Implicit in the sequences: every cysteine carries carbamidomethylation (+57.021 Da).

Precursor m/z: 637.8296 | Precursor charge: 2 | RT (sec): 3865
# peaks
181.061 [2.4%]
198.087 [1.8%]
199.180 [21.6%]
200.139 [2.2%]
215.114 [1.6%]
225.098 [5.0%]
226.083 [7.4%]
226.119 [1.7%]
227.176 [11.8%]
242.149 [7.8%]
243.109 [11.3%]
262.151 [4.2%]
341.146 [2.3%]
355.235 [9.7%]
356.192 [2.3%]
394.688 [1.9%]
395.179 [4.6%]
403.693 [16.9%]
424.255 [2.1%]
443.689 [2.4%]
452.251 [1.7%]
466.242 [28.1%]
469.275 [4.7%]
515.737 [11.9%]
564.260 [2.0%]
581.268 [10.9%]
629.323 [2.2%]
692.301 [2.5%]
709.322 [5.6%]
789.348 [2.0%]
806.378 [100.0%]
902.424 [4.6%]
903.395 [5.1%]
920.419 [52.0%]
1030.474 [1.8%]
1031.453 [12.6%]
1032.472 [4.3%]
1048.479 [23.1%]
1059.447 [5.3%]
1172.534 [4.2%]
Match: LLQNPQDGFSR
Probability correct: 0.99
Explained intensity: 89%
Backbone bonds with an ion: 7 of 10
Organism: Homo sapiens
Assignments:
199.18  a2
215.11  QN-CO internal
226.12  PQ internal
227.18  b2
242.15  LQ internal
243.11  QN internal
262.15  y2
341.15  PQD internal
355.24  b3
356.19  LQN internal
394.69  y7-H2O 2+
395.18  y7-NH3 2+
403.69  y7 2+
452.25  b4-NH3
466.24  y4
469.28  b4
515.74  y9-H2O 2+
581.27  y5
692.30  y6-NH3
709.32  y6
789.35  y7-NH3
806.38  y7
903.40  y8-NH3
920.42  y8
1030.47  y9-H2O
1031.45  y9-NH3
1048.48  y9

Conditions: Organism of origin: Homo sapiens. The sample: run type: fraction series; material: cell lysate tryptic digest; method: 2D SCX-RP UHPLC-MS/MS, long gradients; fraction: SCX 20 mM salt step. For these spectra the fragmentation method was HCD.